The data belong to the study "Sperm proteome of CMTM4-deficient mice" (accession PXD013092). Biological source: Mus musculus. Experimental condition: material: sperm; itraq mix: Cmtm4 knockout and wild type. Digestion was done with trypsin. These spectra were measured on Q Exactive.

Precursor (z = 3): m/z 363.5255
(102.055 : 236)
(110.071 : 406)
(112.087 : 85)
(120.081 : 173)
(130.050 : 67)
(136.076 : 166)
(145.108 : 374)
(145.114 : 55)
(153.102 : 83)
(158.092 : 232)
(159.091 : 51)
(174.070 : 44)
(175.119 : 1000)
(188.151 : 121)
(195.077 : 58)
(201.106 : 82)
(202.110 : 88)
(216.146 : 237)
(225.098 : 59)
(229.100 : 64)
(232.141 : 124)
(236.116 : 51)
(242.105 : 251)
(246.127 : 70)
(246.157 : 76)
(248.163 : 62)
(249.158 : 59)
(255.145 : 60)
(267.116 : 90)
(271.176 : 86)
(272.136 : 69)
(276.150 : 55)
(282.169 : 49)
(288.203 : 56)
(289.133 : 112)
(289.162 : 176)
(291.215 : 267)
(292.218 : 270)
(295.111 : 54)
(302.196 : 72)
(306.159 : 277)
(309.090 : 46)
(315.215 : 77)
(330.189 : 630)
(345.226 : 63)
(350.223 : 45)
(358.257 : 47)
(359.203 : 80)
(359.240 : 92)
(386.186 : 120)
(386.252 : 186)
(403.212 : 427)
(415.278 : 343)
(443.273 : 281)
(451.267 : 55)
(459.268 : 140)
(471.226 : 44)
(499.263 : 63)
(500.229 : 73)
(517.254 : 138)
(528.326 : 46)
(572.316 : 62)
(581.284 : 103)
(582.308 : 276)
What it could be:
* [+144.1021]-ANLENPMR (99%)
Modified residues: an iTRAQ 4-plex tag on the N-terminus | Elemental formula: C42[13C]3H77N14[15N]O14S | Mass error: -1.8 ppm | Explained intensity: 53% | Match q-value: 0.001 | Protein's organism: Mus musculus | Precursor neutral mass: 1087.555 Da | Residues the ladder does not order: none
Identified fragments: 175.119 (y1); 330.189 (b2); 403.212 (y3); 145.108 (cleaved tag); 415.278 (a3); 443.273 (b3); 306.159 (y2); 216.146 (b1); 102.055 (imm. E); 158.092 (y1-NH3); 517.254 (y4); 188.151 (a1); 386.186 (y3-NH3); 289.133 (y2-NH3); 202.110 (y3²⁺); 112.087 (imm. R-NH3); 201.106 (int(PM-CO)); 500.229 (y4-NH3); 302.196 (a2); 229.100 (int(PM)); 572.316 (b4)